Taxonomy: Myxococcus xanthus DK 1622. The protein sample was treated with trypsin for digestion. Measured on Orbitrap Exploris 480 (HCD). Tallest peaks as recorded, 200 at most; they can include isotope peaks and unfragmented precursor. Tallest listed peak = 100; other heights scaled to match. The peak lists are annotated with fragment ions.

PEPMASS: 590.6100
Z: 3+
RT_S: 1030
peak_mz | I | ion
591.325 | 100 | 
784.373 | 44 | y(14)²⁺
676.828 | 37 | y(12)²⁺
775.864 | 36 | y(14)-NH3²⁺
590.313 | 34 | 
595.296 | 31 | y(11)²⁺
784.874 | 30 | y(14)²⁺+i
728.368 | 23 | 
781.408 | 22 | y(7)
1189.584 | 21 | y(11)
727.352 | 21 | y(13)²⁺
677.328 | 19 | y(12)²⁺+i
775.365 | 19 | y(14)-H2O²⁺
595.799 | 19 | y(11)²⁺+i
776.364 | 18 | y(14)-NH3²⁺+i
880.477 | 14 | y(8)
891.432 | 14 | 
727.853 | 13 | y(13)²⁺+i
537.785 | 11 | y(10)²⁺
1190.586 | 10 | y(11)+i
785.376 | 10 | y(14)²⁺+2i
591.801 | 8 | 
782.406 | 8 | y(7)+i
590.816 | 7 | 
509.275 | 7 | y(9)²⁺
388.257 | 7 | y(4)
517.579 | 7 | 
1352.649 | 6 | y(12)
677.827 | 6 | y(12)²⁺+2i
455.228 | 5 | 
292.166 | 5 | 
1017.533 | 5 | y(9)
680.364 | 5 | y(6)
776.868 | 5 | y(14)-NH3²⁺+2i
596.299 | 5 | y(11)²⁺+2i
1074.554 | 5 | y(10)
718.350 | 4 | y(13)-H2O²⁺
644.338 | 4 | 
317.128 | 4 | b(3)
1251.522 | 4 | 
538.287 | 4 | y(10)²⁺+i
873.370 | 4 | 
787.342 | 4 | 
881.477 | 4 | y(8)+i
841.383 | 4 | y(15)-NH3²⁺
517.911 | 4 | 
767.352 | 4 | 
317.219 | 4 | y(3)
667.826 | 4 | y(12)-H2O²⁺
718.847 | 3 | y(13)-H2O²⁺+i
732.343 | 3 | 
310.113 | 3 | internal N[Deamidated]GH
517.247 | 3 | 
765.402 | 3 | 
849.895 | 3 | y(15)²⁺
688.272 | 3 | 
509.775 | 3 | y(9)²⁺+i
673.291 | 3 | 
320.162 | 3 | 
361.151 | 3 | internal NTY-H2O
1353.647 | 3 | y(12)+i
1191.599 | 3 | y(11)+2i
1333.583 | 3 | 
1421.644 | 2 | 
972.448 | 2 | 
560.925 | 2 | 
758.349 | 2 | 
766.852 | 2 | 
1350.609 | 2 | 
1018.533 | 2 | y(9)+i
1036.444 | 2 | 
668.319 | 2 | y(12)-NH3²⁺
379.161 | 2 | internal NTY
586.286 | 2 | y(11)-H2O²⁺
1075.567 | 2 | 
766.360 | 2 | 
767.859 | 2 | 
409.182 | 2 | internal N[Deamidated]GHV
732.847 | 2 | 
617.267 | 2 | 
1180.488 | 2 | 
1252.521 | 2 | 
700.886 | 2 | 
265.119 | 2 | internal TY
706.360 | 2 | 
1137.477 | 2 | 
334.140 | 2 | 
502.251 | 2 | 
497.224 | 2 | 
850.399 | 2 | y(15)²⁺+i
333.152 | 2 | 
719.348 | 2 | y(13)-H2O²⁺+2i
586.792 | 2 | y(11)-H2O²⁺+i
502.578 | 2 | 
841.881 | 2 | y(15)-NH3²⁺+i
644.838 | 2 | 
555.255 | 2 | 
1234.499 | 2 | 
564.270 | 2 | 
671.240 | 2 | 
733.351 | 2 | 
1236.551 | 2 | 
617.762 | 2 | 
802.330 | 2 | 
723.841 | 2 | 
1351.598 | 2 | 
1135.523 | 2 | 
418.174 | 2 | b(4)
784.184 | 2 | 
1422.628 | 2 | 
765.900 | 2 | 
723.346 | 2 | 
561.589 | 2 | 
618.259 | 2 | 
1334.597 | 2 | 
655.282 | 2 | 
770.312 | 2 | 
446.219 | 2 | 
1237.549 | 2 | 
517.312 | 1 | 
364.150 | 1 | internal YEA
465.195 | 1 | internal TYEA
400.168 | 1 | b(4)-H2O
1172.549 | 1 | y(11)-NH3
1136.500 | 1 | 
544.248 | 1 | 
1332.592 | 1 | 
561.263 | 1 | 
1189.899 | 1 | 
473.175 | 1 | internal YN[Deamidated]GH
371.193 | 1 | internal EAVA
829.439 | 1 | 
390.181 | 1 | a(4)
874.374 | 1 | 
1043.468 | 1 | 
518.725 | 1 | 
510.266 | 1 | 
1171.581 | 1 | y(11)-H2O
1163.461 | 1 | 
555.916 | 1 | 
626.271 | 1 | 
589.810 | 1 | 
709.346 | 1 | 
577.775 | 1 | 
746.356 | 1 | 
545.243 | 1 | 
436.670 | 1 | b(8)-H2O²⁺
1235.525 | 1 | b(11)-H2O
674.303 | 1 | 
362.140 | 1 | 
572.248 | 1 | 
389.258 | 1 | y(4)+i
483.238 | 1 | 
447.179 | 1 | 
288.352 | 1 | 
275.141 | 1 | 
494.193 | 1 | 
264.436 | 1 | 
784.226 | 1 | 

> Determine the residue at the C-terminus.
K, that is, lysine.

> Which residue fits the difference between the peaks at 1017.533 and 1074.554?
A gap of 57.021 fits glycine (G), residue mass 57.021.

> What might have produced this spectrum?
AMNTYN[Deamidated]GHVTYEAVAK (99%)

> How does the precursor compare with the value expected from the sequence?
-0.5 ppm, based on a calculated m/z of 590.6103.

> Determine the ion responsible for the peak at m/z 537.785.
The m/z 537.785 peak is y(10)²⁺, meaning the last 10 residues (GHVTYEAVAK), charge 2+.